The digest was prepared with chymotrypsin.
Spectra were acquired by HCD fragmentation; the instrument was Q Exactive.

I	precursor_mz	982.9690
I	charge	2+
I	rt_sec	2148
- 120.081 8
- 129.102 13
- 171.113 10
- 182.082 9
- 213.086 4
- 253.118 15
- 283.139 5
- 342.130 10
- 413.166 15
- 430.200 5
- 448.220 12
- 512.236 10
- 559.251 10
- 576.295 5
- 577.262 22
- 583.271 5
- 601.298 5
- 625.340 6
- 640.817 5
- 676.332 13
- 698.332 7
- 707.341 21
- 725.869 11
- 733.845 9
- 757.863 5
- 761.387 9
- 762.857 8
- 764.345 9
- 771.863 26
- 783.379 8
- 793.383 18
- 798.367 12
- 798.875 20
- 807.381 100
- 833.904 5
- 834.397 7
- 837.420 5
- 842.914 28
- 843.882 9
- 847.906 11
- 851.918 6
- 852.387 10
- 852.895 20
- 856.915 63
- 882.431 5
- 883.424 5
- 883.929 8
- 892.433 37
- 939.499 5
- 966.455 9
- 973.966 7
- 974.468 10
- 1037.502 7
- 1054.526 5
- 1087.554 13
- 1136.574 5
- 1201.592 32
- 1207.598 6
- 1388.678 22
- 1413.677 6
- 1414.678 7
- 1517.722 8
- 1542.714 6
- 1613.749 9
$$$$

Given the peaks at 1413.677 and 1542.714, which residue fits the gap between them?
Subtraction gives 129.037, which matches the residue mass of glutamate (E) (129.043).

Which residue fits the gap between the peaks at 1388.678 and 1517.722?
Gap 129.044: glutamate (E), residue mass 129.043.

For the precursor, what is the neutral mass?
Taking the proton mass 1.00728 off the m/z and then multiplying by 2 gives 1963.923 Da.

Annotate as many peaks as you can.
{"182.082": "y1", "253.118": "y2", "764.345": "y7", "1388.678": "y13", "1517.722": "y14", "851.918": "y16²⁺", "448.220": "b4", "577.262": "b5", "974.468": "b9", "1087.554": "b10", "1201.592": "b11", "601.298": "b11²⁺", "1413.677": "b13", "707.341": "b13²⁺", "1542.714": "b14", "771.863": "b14²⁺", "1613.749": "b15", "807.381": "b15²⁺", "856.915": "b16²⁺", "892.433": "b17²⁺", "842.914": "y16-H2O²⁺", "559.251": "b5-H2O", "640.817": "b12-H2O²⁺", "698.332": "b13-H2O²⁺", "762.857": "b14-H2O²⁺", "798.875": "b15-NH3²⁺", "847.906": "b16-H2O²⁺", "883.424": "b17-H2O²⁺", "973.966": "precursor-H2O²⁺", "171.113": "internal GI", "213.086": "internal PD", "342.130": "internal PDE", "413.166": "internal PDEA", "512.236": "internal PDEAV", "583.271": "internal PDEAVA", "625.340": "internal PSRGIN", "120.081": "Imm-F", "883.929": "b17-H2O²⁺ 13C", "1414.678": "b13 13C"}

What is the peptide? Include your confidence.
1. FN(deam)GKEPSRGINPDEAVAY, 98%

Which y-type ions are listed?
y1, y2, y7, y13, y14 and y16.

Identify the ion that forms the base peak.
The signal at m/z 807.381 corresponds to b15²⁺, namely the first 15 residues (FNGKEPSRGINPDEA), charge 2+.

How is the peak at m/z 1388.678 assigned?
Ion y13 is the peak at m/z 1388.678: the last 13 residues (PSRGINPDEAVAY), charge 1+.

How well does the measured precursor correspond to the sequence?
The error is -2.1 ppm relative to the theoretical m/z of 982.9711.